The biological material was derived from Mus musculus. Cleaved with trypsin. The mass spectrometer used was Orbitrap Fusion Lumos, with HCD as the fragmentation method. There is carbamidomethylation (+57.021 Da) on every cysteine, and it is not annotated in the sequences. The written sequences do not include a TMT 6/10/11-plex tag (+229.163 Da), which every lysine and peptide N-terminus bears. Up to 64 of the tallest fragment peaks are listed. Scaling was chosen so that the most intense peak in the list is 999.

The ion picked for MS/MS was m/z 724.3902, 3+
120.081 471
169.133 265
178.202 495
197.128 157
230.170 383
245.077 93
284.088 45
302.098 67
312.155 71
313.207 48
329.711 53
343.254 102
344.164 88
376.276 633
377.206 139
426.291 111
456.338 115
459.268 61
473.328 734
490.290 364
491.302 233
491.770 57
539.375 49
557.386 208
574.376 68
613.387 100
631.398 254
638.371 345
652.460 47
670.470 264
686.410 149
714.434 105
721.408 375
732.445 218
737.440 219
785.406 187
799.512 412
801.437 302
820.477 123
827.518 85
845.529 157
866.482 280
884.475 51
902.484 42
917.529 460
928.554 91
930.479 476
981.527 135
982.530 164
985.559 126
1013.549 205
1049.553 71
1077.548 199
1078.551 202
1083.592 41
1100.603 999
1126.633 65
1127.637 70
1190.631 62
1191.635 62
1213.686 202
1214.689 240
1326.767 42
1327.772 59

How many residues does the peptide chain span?
Number of residues: 14.

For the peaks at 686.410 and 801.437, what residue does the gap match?
Peak-to-peak difference 115.027; matches aspartate (D), residue mass 115.027.

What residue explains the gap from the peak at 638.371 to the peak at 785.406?
Gap: 147.035 | Match: methionine (M) with oxidation | Residue mass: 147.035

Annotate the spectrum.
376.276 [y1]; 930.479 [b6]; 120.081 [immonium F]; 917.529 [y6-CH4SO]; 230.170 [whole tag]; 721.408 [y4-CH4SO]; 490.290 [b2]; 638.371 [y3]; 801.437 [b5]; 866.482 [b6-CH4SO]; 491.302 [y2]; 737.440 [b5-CH4SO]; 1013.549 [b7-CH4SO]; 1078.551 [b7 isotope]; 1077.548 [b7]; 785.406 [y4]; 982.530 [y6 isotope]; 686.410 [b4]; 377.206 [b1]; 981.527 [y6]; 820.477 [y5-CH4SO]; 426.291 [b2-CH4SO]; 344.164 [internal PVM[Oxidation]]; 1049.553 [a7]; 312.155 [internal PVD]; 1127.637 [b8-CH4SO isotope]; 1126.633 [b8-CH4SO]; 1191.635 [b8 isotope]; 1190.631 [b8]; 884.475 [y5]; 902.484 [a6]

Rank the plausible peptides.
M[Oxidation]LPVDEFLPVM[Oxidation]FDK
Probability correct: 99%
Probable co-eluting peptide: IITLEEGDLILTGTPK/3 at m/z 724.44, with 456.338 [b2]; 473.328 [y2]; 557.386 [b3]; 574.376 [y3]; 631.398 [y4]; 670.470 [b4]; 732.445 [y5]; 799.512 [b5]; 845.529 [y6]; 928.554 [b6]; 1100.603 [b8]; 1213.686 [b9]; 1326.767 [b10]